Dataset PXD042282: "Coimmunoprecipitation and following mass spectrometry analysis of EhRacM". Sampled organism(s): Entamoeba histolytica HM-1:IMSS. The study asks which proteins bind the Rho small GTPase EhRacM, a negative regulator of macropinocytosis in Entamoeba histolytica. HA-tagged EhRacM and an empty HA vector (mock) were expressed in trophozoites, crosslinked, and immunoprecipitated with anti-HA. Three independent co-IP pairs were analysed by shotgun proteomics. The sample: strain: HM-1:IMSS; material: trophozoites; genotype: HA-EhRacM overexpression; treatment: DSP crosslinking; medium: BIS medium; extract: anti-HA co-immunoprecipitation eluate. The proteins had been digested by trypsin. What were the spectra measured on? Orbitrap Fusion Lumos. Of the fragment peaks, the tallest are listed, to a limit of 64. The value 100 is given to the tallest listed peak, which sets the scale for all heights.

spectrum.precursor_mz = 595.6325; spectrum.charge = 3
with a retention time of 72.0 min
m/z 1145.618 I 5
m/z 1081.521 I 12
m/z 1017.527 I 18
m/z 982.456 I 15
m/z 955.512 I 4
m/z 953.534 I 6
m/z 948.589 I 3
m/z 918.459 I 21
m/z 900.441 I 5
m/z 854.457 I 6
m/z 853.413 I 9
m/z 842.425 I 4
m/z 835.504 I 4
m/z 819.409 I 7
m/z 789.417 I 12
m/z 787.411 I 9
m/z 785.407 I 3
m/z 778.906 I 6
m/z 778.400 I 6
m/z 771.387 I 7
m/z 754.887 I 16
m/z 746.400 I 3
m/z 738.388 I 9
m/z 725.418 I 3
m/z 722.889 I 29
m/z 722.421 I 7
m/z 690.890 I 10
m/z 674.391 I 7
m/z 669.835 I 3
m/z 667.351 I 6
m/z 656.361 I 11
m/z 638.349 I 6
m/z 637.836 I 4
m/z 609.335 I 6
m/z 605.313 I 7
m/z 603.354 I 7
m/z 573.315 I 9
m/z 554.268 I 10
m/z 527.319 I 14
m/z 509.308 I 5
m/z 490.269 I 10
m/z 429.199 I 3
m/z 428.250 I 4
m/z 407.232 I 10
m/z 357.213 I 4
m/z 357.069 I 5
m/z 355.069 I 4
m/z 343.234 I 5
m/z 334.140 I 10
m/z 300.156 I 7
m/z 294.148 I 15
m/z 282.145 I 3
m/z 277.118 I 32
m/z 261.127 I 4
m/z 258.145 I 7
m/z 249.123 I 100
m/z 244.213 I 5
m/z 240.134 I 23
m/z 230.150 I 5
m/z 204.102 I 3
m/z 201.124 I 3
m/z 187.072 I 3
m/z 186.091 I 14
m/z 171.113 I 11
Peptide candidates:
  FEGLEKVEDALM[+15.9949]LM[+15.9949]K | 99%
Mods: oxidation on M12 and oxidation on M14 | Monoisotopic mass: 1783.8736 Da | Explained intensity: 76% | Bond coverage: 13 of 14 | Source protein: NADP-dependent isopropanol dehydrogenase (ADH1, P35630) | Position in protein: 330-344 | Protein's organism: Entamoeba histolytica | Precursor neutral mass: 1783.876 Da | Order not fixed by the main ion series: M14-K15
Explained peaks:
internal-GL	171.11
internal-EG	187.07
y2-CH4SO	230.15
internal-EK-H2O	240.13
a2	249.12
internal-EK	258.15
internal-LM[+15.9949]	261.13
b2	277.12
internal-EGL-H2O	282.15
y2	294.15
internal-EGL	300.16
b3	334.14
y3-CH4SO	343.23
internal-EKV	357.21
y3	407.23
internal-GLEK	428.25
internal-EGLE	429.20
y4-CH4SO	490.27
y4	554.27
y10-CH4SO^2	573.32
y5-CH4SO	603.35
y10^2	605.31
y11-CH4SO^2	637.84
y5	667.35
y11^2	669.84
y6-CH4SO	674.39
y13-CH4SO^2	722.89
y6	738.39
y13^2	754.89
y14-CH4SO^2	787.41
y7-CH4SO	789.42
y14^2	819.41
y7	853.41
y8-CH4SO	918.46
y8	982.46
y9-CH4SO	1017.53
y9	1081.52
y10-CH4SO	1145.62